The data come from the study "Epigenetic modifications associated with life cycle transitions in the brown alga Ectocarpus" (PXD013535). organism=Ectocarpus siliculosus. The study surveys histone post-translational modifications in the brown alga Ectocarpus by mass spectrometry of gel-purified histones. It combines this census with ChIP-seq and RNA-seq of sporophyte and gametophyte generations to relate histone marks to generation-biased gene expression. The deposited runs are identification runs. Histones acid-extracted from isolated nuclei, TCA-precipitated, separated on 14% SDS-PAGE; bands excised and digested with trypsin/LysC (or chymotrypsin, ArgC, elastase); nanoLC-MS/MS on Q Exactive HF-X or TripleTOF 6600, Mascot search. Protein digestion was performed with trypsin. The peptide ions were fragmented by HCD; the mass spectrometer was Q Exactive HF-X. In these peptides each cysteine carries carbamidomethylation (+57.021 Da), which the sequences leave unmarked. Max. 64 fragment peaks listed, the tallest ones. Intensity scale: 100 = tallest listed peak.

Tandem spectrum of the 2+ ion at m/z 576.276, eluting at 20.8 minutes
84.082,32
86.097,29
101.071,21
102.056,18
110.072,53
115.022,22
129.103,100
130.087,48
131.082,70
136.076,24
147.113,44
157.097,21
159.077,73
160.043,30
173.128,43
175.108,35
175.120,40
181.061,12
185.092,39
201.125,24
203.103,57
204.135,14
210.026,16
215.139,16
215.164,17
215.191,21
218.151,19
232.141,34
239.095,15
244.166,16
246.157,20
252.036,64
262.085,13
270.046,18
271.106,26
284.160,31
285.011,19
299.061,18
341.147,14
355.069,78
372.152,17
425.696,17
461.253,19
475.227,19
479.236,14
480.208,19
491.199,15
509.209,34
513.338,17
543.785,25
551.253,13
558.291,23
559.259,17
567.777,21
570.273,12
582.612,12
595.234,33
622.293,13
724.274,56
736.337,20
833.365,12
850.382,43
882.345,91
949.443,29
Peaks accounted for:
| m/z | ion |
|---|---|
| 271.11 | y2 +HD |
| 372.15 | y3 +T |
| 509.21 | y4 +H |
| 622.29 | y5 +L |
| 736.34 | y6 +N |
| 850.38 | y7 +N |
| 425.70 | y7++ |
| 949.44 | y8 +V |
| 475.23 | y8++ |
| 203.10 | b2 +TT |
| 491.20 | y4-H2O |
| 833.37 | y7-NH3 |
| 185.09 | b2-H2O |
| 284.16 | b3-H2O |
| 175.11 | a2 |
| 479.24 | internal NNLH |
| 86.10 | imm L/I |
| 110.07 | imm H |
Possible peptides:
1. TTVNNLHTHD (99%)
Mods: none
Elemental formula: C47H74N16O18
Explained intensity: 27%
Backbone bonds with an ion: 7 of 9
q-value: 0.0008
Taxon: Ectocarpus siliculosus
Observed mass: 1150.537 Da